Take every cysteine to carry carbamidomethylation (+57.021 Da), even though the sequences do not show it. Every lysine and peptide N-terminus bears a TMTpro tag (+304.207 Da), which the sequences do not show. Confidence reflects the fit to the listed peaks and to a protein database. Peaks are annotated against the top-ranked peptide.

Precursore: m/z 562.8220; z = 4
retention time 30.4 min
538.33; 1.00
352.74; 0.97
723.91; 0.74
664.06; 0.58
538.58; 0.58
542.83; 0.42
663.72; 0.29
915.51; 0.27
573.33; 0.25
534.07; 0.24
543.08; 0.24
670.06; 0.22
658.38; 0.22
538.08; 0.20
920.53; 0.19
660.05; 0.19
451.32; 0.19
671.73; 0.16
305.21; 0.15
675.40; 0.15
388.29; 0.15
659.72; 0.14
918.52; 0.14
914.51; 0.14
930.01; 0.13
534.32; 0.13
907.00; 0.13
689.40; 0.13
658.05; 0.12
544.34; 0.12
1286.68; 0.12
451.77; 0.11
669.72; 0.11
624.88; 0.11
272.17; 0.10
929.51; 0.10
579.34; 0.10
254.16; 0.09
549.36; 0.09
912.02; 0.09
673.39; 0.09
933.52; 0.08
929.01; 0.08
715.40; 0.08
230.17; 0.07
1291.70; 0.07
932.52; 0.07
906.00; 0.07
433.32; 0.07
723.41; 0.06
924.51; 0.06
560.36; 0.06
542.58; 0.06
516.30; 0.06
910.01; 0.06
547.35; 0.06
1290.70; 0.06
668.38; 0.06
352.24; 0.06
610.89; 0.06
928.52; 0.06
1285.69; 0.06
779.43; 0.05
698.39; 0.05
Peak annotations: {"451.32": "y1 +K", "352.74": "y3++ +PR", "560.36": "b4++", "624.88": "b5++ +E", "689.40": "b6++ +E", "451.77": "y5-H3PO4++", "516.30": "y6-H3PO4++", "723.91": "b7-H3PO4++", "433.32": "a1", "538.33": "precursor-H3PO4++++", "305.21": "whole tag", "538.58": "precursor-H3PO4++++ iso1"}
Leading candidate: RKPEEES(+79.97)PRK
Conf.: near certain
Molecular formula: C76[13C]21H166N21[15N]6O30P | Share of listed intensity explained: 37% | Backbone bonds with an ion: 5 of 9 | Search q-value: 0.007 | Source protein: Nuclear autoantigenic sperm protein (NASP, P49321) | Protein's organism: Homo sapiens | Residues whose order the peaks leave open: R1-E4, P8-R9

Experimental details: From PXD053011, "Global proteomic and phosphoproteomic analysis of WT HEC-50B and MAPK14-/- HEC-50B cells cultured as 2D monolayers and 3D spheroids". The biological source of the sample is Homo sapiens. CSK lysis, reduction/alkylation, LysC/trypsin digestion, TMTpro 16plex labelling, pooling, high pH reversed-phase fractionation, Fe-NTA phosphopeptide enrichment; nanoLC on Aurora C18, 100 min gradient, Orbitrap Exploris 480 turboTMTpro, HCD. Sample conditions: strain: HEC-50B; material: cells; time: 12 days culture; extract: phosphopeptides (Fe-NTA enrichment); mixed conditions: wild type and MAPK14 knockout, 2D monolayer and 3D spheroid; fraction: 3. The protease used was trypsin. Note that the data were acquired on Orbitrap Exploris 480 with HCD fragmentation.